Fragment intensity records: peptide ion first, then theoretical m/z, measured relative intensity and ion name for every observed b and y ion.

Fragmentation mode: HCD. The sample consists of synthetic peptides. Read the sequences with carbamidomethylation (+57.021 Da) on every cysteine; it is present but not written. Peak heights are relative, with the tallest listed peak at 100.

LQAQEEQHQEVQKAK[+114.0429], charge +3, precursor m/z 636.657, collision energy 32
  peak 242.150 / 42 b2
  peak 261.156 / 17 y1
  peak 313.187 / 7 b3
  peak 332.193 / 22 y2
  peak 460.288 / 19 y3
  peak 541.291 / 7 y8++
  peak 588.346 / 7 y4
  peak 605.320 / 2 y9++
  peak 669.842 / 8 y10++
  peak 687.415 / 8 y5
  peak 734.363 / 17 y11++
  peak 798.392 / 9 y12++
  peak 833.911 / 100 y13++
  peak 897.940 / 6 y14++
  peak 944.516 / 9 y7
  peak 1081.575 / 8 y8
  peak 1209.633 / 3 y9

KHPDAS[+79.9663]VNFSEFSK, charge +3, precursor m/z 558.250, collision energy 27
  peak 147.113 / 8 y1
  peak 234.145 / 10 y2
  peak 239.624 / 4 b4++
  peak 266.161 / 22 b2
  peak 372.682 / 19 y6++
  peak 381.213 / 19 y3
  peak 429.703 / 11 y7++
  peak 465.197 / 12 b8++
  peak 478.241 / 8 b4
  peak 510.256 / 26 y4
  peak 538.732 / 6 b9++
  peak 549.278 / 14 b5
  peak 597.288 / 100 y5
  peak 704.295 / 31 y12++
  peak 744.356 / 72 y6
  peak 858.399 / 57 y7
  peak 929.388 / 8 b8

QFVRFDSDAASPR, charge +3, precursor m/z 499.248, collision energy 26
  peak 175.119 / 6 y1
  peak 180.106 / 3 y3++
  peak 215.624 / 3 y4++
  peak 251.143 / 6 y5++
  peak 272.172 / 21 y2
  peak 276.134 / 7 b2
  peak 308.656 / 3 y6++
  peak 339.690 / 2 b5++
  peak 352.172 / 1 y7++
  peak 359.204 / 68 y3
  peak 430.241 / 100 y4
  peak 440.719 / 2 b7++
  peak 498.233 / 5 b8++
  peak 501.278 / 65 y5
  peak 533.751 / 3 b9++
  peak 561.270 / 24 y10++
  peak 610.805 / 70 y11++
  peak 616.305 / 23 y6
  peak 684.339 / 30 y12++
  peak 703.337 / 21 y7
  peak 793.399 / 2 b6
  peak 818.364 / 2 y8
  peak 880.431 / 1 b7
  peak 965.432 / 2 y9
  peak 995.458 / 3 b8

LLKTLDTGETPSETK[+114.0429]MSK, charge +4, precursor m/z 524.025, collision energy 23
  peak 147.113 / 11 y1
  peak 227.175 / 29 b2
  peak 234.145 / 14 y2
  peak 342.718 / 22 b6++
  peak 354.689 / 12 y5++
  peak 365.185 / 20 y3
  peak 374.854 / 4 y9+++
  peak 393.242 / 16 b7++
  peak 421.753 / 4 b8++
  peak 436.875 / 4 y11+++
  peak 470.557 / 17 y12+++
  peak 486.274 / 23 b9++
  peak 511.253 / 100 y8++
  peak 536.798 / 18 b10++
  peak 561.777 / 46 y9++
  peak 607.323 / 21 y4
  peak 622.975 / 73 y16+++
  peak 626.298 / 7 y10++
  peak 654.809 / 49 y11++
  peak 660.670 / 70 y17+++
  peak 684.429 / 20 b6
  peak 693.362 / 9 b13++
  peak 705.332 / 24 y12++
  peak 708.371 / 28 y5
  peak 785.477 / 6 b7
  peak 837.413 / 17 y6
  peak 864.954 / 5 b15++
  peak 924.445 / 8 y7
  peak 971.541 / 8 b9
  peak 1021.498 / 18 y8
  peak 1072.589 / 6 b10